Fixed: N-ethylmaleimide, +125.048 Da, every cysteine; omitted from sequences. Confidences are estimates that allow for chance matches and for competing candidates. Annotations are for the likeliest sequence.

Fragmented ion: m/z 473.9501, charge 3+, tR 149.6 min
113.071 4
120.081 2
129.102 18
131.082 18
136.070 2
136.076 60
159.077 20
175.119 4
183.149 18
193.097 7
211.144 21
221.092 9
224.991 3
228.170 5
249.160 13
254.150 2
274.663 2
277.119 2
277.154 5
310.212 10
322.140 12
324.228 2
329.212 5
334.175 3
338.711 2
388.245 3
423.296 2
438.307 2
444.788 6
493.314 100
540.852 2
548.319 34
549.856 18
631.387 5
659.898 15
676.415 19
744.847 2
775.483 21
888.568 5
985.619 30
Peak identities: {"131.082": "a(2)", "136.076": "imm Y", "159.077": "b(2)", "175.119": "y(1)", "183.149": "internal LP-CO", "193.097": "internal GY-CO", "211.144": "internal LP", "221.092": "internal GY", "228.170": "internal VK", "249.160": "internal YL-CO", "274.663": "y(4)^2+", "277.154": "internal YL", "310.212": "internal PLV", "322.140": "b(3)", "324.228": "internal LPL", "334.175": "internal GYL", "338.711": "y(5)^2+", "388.245": "y(6)^2+", "423.296": "internal LPLV", "438.307": "internal PLVK", "444.788": "y(7)^2+", "493.314": "y(8)^2+", "548.319": "y(4)", "549.856": "y(9)^2+", "631.387": "y(10)^2+", "659.898": "y(11)^2+", "676.415": "y(5)", "775.483": "y(6)", "888.568": "y(7)", "985.619": "y(8)"}
Best match: TGYLPLVKPYLR
Match probability: 99%
Other contenders: none in contention
Modified residues: none; Precursor error: -0.1 ppm; Share of listed intensity explained: 92%; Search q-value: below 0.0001; Residues whose order the peaks leave open: P9-L11

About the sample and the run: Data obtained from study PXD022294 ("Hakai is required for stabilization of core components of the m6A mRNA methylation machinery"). Taxon: Drosophila melanogaster. Sample conditions: strain: S2R+; material: cells; genotype: control knockdown (lacZ dsRNA). For digestion, trypsin was used. Spectra were recorded on Q Exactive Plus using HCD fragmentation.